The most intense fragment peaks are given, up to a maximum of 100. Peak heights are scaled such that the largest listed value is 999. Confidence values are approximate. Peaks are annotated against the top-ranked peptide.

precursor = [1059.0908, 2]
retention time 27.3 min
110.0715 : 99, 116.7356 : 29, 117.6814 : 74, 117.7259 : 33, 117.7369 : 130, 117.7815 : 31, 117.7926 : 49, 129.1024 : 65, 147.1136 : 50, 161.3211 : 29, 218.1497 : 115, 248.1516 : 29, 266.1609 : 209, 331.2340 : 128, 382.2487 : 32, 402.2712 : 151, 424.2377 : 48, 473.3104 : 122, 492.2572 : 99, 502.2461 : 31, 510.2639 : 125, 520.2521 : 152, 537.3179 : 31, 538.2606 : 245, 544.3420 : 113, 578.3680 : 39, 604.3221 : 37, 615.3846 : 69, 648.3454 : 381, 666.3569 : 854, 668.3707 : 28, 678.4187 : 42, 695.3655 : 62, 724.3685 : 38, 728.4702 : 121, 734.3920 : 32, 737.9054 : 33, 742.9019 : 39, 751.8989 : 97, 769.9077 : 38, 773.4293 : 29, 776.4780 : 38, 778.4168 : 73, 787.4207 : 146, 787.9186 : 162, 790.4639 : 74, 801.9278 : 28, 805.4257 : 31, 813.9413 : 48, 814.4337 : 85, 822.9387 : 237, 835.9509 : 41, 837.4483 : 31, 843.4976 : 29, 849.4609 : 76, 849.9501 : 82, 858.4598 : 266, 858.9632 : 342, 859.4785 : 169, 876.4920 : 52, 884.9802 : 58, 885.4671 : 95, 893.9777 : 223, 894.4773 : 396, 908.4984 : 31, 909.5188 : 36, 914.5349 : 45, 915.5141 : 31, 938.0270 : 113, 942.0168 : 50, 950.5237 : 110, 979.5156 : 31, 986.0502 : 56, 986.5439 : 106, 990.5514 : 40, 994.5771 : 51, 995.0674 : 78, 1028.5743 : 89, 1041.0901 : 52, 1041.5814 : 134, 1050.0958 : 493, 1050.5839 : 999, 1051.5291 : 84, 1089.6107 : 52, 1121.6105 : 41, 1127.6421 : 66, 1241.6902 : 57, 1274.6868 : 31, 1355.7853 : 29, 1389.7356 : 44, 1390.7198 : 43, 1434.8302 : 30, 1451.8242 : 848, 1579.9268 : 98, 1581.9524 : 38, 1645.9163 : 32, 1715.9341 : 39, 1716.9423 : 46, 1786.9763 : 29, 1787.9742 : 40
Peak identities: 147.1136: y_1; 218.1497: y_2; 331.2340: y_3; 402.2712: y_4; 473.3104: y_5; 544.3420: y_6; 615.3846: y_7; 728.4702: y_8; 843.4976: y_9; 914.5349: y_10; 1028.5743: y_11; 1127.6421: y_12; 1241.6902: y_13; 1451.8242: y_15; 1579.9268: y_16; 790.4639: y_16++; 909.5188: y_18++; 938.0270: y_19++; 994.5771: y_20++; 538.2606: b_5; 666.3569: b_6; 876.4920: b_8; 990.5514: b_9; 1089.6107: b_10; 1274.6868: b_12; 1389.7356: b_13; 695.3655: b_13++; 751.8989: b_14++; 787.4207: b_15++; 822.9387: b_16++; 1715.9341: b_17; 858.4598: b_17++; 1786.9763: b_18; 893.9777: b_18++; 950.5237: b_19++; 986.0502: b_20++; 129.1024: y_1-H2O; 520.2521: b_5-H2O; 648.3454: b_6-H2O; 859.4785: b_8-NH3; 742.9019: b_14-H2O++; 778.4168: b_15-H2O++; 813.9413: b_16-H2O++; 814.4337: b_16-NH3++; 849.4609: b_17-H2O++; 849.9501: b_17-NH3++; 884.9802: b_18-H2O++; 885.4671: b_18-NH3++; 942.0168: b_19-NH3++; 1050.0958: p-H2O++; 1050.5839: p-NH3++; 266.1609: internal HK; 110.0715: H immonium; 787.9186: b_15++ isotope; 858.9632: b_17++ isotope; 894.4773: b_18++ isotope; 986.5439: b_20++ isotope; 1716.9423: b_17 isotope; 1787.9742: b_18 isotope
Assignment: ELGTHKPLNVNADLAAAALAK
Conf.: high
Mods: none
Chemical formula: C93H157N27O29
Precursor error: +1.4 ppm
Backbone bonds with an ion: 18 of 20
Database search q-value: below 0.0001
From protein: Acetylglutamate kinase (argB, B2URE3)
Protein positions: 181-201
Measured neutral mass: 2116.167 Da
Order not fixed by the main ion series: T4-H5, P7-L8

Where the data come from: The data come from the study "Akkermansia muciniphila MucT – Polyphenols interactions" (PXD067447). The analysed material came from Akkermansia muciniphila ATCC BAA-835. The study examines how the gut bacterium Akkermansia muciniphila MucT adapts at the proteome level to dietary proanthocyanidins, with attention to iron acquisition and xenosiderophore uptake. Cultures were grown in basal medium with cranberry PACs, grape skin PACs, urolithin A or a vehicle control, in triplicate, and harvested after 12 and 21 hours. Recorded for this sample: strain: MucT (ATCC BAA-835); material: cells; medium: basal medium; treatment: vehicle control; time: 12 h. Proteolytic enzyme: trypsin. Fragmentation was carried out by HCD, with Orbitrap Exploris 480 as the instrument.